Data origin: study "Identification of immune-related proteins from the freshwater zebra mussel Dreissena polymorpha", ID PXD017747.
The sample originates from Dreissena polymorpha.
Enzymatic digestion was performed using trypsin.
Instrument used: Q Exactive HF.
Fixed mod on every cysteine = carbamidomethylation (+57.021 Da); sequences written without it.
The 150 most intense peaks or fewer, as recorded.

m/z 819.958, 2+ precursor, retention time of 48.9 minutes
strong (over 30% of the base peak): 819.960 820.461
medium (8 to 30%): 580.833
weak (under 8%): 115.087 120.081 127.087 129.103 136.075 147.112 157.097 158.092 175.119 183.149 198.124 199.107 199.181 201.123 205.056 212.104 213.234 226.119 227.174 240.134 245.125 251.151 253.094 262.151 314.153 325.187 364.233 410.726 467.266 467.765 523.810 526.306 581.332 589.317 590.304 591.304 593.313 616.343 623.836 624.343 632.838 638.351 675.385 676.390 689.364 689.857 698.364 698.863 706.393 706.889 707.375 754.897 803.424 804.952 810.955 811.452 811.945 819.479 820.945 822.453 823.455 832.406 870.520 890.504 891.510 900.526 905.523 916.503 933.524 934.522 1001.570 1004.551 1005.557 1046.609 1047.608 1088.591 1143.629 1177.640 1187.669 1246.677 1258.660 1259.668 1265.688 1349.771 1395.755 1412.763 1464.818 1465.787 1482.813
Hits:
#1 ILHDRNAILMSLSR (99%)
Bond coverage: 12 of 13 | Source protein: Uncharacterized protein (DPMN_171593, A0A9D4E1G3) | Position in protein: 82-95 | Species: Dreissena polymorpha | Order not fixed by the main ion series: none
Matched peaks: {"819.960": "prec(2+)", "820.461": "prec(2+) iso1", "580.833": "y10(2+)", "811.452": "prec-17(2+)", "175.119": "y1", "698.364": "y12-17(2+)", "810.955": "prec-18(2+)", "581.332": "y10(2+) iso1", "1004.551": "y9", "1258.660": "y11-17", "698.863": "y12-17(2+) iso1", "706.889": "y12(2+)", "523.810": "b9(2+)", "890.504": "y8", "245.125": "y2-17", "706.393": "y6", "1046.609": "b9", "158.092": "y1-17", "1412.763": "y12", "623.836": "b11-18(2+)", "262.151": "y2", "933.524": "b8", "467.266": "b8(2+)", "638.351": "y11(2+)", "1259.668": "y11-17 iso1", "410.726": "b7(2+)", "199.181": "a2", "253.094": "internal-HD", "364.233": "b3", "1005.557": "y9 iso1", "1177.640": "b10", "1143.629": "y10-17", "803.424": "b7-17", "467.765": "b8(2+) iso1", "1464.818": "b13", "593.313": "y5", "632.838": "b11(2+)", "689.364": "y6-17", "916.503": "b8-17", "624.343": "b11-18(2+) iso1", "891.510": "y8 iso1", "754.897": "y13-17(2+)", "1246.677": "b11-18", "227.174": "b2", "1047.608": "b9 iso1", "934.522": "b8 iso1", "201.123": "internal-SL", "251.151": "internal-LH"}